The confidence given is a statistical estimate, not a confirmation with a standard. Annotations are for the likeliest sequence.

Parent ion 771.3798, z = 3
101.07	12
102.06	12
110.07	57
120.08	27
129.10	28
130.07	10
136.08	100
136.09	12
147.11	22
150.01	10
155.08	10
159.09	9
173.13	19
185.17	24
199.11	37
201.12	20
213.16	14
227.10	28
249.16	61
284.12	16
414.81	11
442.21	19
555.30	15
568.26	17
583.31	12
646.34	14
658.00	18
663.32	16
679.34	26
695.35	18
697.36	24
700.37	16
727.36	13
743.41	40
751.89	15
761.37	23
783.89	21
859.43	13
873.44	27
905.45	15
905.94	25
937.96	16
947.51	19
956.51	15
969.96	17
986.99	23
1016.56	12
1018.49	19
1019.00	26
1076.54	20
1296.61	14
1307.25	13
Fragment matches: 646.34: y5, 761.37: y6 +D, 663.32: y11^2, 727.36: y12^2 +Q, 783.89: y13^2 +L, 905.45: y15^2 +GW, 969.96: y16^2 +E, 1018.49: y17^2 +P, 859.43: b7, 697.36: y6-CH4SO, 947.51: y8-CH4SO, 695.35: y12-CH4SO^2, 751.89: y13-CH4SO^2, 873.44: y15-CH4SO^2, 986.99: b17-H2O^2, 249.16: a2, 284.12: PEG internal, 101.07: immonium Q, 102.06: immonium E, 110.07: immonium H, 136.08: immonium Y, 159.09: immonium W, 905.94: y15^2 M+1
Assignment: YIPEGWLQGQEHIDINPM(ox)R
Confidence: highly likely
Modified residues: oxidation on M18; Elemental formula: C103H154N28O31S; Calculated monoisotopic mass: 2311.1056 Da; Precursor mass error: +5.2 ppm; Intensity explained: 51%; Backbone bonds with an ion: 8 of 18; From protein: Isoleucine--tRNA ligase, mitochondrial (ISM1, P48526); Protein's organism: Saccharomyces cerevisiae

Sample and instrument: Sample: Saccharomyces cerevisiae. Percoll-gradient purified mitochondria from YPGlyA-grown cells, guanidine lysis, acetone precipitation, tryptic digestion; Evosep One with Orbitrap Exploris 480, DDA positive mode; searches include phosphoadenosine (HKSTY) and phosphorylation variable modifications. The sample: material: mitochondria; genotype: fmp40 deletion; method: Orbitrap Exploris 480, DDA positive mode. The digestion used trypsin. MS2 fragmentation method: HCD.